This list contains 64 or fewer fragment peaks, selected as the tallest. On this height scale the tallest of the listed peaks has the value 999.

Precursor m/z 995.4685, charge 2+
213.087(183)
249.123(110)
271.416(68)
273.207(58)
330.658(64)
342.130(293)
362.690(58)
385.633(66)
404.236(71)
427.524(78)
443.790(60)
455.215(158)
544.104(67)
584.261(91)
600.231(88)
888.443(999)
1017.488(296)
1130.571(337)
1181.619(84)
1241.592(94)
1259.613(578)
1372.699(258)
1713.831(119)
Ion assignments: y8 (888.443), y9 (1017.488), y10 (1130.571), y11 (1259.613), y12 (1372.699), y15 (1713.831), y11-H2O (1241.592), b5-H2O (600.231), a2 (249.123), int(PD) (213.087), int(PDE) (342.130), int(PDEI) (455.215), int(PDEIE) (584.261)
Leading candidate: EFPDEIELEPSESAIER
Chance of being right: 90%
Mods: none
Share of listed intensity explained: 84%
Species: Saccharomyces cerevisiae
Measured neutral mass: 1988.922 Da
Residues whose order the peaks leave open: E1-F2, P3-E5, P10-R17

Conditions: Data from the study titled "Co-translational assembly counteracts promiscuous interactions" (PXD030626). Taxonomy: Saccharomyces cerevisiae. The study asks whether structural motifs in yeast nucleoporins drive co-translational assembly of nuclear pore subcomplexes. Quantitative mass spectrometry of StrepII-tagged Nsp1 pull-downs compared complex composition between Nup57 wild-type and Nup57 mutant strains (alpha-beta domain deletion and CCS1 chimeras with Nup82). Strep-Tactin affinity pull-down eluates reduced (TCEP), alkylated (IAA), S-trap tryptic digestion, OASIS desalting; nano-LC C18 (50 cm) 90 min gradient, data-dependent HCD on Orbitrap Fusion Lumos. The sample: material: affinity pull-down eluate. The peptides come from proteins digested with trypsin. The measurements were made on Orbitrap Fusion Lumos. Where isotope peaks gave a fragment's charge, it was converted to its singly charged m/z.